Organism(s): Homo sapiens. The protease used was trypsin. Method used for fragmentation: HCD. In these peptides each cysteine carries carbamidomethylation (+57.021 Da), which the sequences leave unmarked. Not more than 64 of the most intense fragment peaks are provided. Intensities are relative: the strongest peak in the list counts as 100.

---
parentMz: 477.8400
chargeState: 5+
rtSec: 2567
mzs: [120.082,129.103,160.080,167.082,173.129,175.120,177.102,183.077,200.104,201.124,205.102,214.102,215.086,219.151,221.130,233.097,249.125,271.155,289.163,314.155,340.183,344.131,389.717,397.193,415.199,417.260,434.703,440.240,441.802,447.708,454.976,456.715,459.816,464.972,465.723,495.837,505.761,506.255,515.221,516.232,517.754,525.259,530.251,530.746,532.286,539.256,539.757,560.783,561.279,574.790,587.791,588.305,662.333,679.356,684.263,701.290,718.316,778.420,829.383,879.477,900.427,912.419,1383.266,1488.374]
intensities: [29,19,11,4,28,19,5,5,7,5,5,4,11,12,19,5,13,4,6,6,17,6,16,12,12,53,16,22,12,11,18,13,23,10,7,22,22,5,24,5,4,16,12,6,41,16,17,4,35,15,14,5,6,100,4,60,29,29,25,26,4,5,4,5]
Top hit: NREDGEKTFVAQMTVFDKNR
Est. probability: 99%
Lower-ranked matches: none
Modified residues: none; Elemental formula: C101H161N31O34S; Theoretical neutral mass: 2384.1543 Da; Mass error: +3.9 ppm; Source protein: Polycomb protein SUZ12 (SUZ12, Q15022); Protein positions: 287-306; Order not fixed by the main ion series: N1-R2, E3-D4, G5-E6, V10-Q12
Explained peaks: imm(F) at 120.082; internal TV-28 at 173.129; y1 at 175.120; internal AQ at 200.104; internal TV at 201.124; internal MT-28 at 205.102; internal MT-18 at 215.086; internal TF-28 at 221.130; internal MT at 233.097; internal TF at 249.125; b2 at 271.155; y2 at 289.163; y5^2 at 340.183; y6^2 at 389.717; b7^2 at 415.199; y3 at 417.260; y7^2 at 440.240; b8-18^2 at 456.715; b8^2 at 465.723; y8^2 at 505.761; b4 at 515.221; b9-18^2 at 530.251; b9-17^2 at 530.746; y4 at 532.286; b9^2 at 539.256; b9^2 M+1 at 539.757; y9-18^2 at 560.783; y9-17^2 at 561.279; y5-17 at 662.333; y5 at 679.356; b6-17 at 684.263; b6 at 701.290; y6 at 778.420; b7 at 829.383; y7 at 879.477; b8-18 at 912.419